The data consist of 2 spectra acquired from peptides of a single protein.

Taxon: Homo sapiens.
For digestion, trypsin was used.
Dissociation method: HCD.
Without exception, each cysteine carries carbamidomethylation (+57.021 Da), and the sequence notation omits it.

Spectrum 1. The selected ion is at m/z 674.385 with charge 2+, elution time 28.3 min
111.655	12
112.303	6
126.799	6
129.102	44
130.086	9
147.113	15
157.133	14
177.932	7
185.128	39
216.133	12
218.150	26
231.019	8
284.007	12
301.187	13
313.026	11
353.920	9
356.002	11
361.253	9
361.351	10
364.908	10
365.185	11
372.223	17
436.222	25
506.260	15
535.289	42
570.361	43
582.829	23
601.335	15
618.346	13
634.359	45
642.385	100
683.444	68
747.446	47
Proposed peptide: IASNSKIVVAM(ox)AK [99%]
Peak assignments: y1 (147.11), y2 (218.15), y3 (365.19), y4 (436.22), y5 (535.29), y6 (634.36), y7 (747.45), b2 (185.13), b6 (601.34), y1-H2O (129.10), y1-NH3 (130.09), y3-CH4SO (301.19), y4-CH4SO (372.22), y6-CH4SO (570.36), y7-CH4SO (683.44), a2 (157.13), p-CH4SO^2 (642.39)

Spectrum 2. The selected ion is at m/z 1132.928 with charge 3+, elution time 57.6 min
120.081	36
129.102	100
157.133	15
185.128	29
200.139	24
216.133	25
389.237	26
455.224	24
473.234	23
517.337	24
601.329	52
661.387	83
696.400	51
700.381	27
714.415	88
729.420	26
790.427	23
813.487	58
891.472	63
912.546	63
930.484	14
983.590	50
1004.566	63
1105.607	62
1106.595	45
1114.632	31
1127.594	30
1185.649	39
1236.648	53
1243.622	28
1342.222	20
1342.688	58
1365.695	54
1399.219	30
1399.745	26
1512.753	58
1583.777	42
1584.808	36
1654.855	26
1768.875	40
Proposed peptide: IASNSKIVVAMAKESVNAAFEMTLTEGSKLEK [99%]
Peak assignments: y3 (389.24), y4 (517.34), y6 (661.39), y7 (790.43), y8 (891.47), y9 (1004.57), y10 (1105.61), y11 (1236.65), y12 (1365.70), y13 (1512.75), y14 (1583.78), y15 (1654.86), y16 (1768.88), b2 (185.13), b5 (473.23), b6 (601.33), b7 (714.42), b8 (813.49), b9 (912.55), b10 (983.59), b11 (1114.63), b12 (1185.65), y1-H2O (129.10), b5-H2O (455.22), b7-H2O (696.40), a2 (157.13), AK internal (200.14), SK internal (216.13), F immonium (120.08)

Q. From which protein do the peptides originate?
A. Enoyl-CoA hydratase, mitochondrial (ECHS1, P30084).

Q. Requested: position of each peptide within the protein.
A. IASNSKIVVAMAK (229-241), IASNSKIVVAMAKESVNAAFEMTLTEGSKLEK (229-260).

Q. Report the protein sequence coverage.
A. The coverage comes to 32 of 290 residues, or 11%.